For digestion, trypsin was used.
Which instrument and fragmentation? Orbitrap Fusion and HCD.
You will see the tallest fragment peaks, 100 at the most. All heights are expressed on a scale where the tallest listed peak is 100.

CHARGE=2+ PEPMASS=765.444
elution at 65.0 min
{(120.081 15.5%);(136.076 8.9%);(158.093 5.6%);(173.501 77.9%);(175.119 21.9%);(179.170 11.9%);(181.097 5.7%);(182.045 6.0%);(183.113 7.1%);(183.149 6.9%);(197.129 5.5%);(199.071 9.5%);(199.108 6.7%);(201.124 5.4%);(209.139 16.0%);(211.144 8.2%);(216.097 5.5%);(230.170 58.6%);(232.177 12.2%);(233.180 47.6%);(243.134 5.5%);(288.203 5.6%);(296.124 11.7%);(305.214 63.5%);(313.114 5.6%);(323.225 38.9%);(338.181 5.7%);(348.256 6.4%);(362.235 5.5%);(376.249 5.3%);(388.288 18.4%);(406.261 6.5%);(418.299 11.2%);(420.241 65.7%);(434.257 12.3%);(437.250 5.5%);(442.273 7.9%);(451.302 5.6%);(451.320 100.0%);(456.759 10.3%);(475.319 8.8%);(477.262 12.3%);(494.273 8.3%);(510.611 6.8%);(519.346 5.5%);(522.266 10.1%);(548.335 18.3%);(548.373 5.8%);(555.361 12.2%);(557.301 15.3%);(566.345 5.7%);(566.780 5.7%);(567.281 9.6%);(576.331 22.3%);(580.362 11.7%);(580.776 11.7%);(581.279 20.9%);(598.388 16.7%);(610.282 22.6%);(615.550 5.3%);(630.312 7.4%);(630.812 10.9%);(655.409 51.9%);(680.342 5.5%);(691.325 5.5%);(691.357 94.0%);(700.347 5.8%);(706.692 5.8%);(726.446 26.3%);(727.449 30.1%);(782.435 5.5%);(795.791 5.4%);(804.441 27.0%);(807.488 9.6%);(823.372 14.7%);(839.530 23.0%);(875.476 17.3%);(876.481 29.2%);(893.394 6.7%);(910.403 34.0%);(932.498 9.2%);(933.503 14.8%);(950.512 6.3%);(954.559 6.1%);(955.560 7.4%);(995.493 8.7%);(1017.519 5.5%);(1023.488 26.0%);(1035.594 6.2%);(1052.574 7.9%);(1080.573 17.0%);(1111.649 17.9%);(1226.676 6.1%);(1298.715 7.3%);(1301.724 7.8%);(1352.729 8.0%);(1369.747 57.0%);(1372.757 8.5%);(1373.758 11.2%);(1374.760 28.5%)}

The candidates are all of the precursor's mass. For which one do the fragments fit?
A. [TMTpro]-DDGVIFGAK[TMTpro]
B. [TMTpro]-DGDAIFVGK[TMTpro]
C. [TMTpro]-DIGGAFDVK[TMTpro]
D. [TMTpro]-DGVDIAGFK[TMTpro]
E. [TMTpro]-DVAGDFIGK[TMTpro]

Option D, [TMTpro]-DGVDIAGFK[TMTpro]. The b and y ions that match come to 6 for A, 3 for B, 3 for C, 13 for D and 3 for E.

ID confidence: 99%
Explained peaks: 120.081 is immonium F; 305.214 is whole tag; 420.241 is b1; 451.320 is y1; 477.262 is b2; 548.335 is a3; 576.331 is b3; 598.388 is y2; 655.409 is y3; 691.357 is b4; 726.446 is y4; 804.441 is b5; 839.530 is y5; 875.476 is b6; 932.498 is b7; 954.559 is y6; 955.560 is y6 iso1
Likely interfering peptide: [TMTpro]-GC[Carbamidomethyl]WDSIHVVEVQEK[TMTpro] (3+), giving 522.266 is b2; 580.362 is y2; 807.488 is y4; 823.372 is b4; 910.403 is b5; 1023.488 is b6; 1035.594 is y6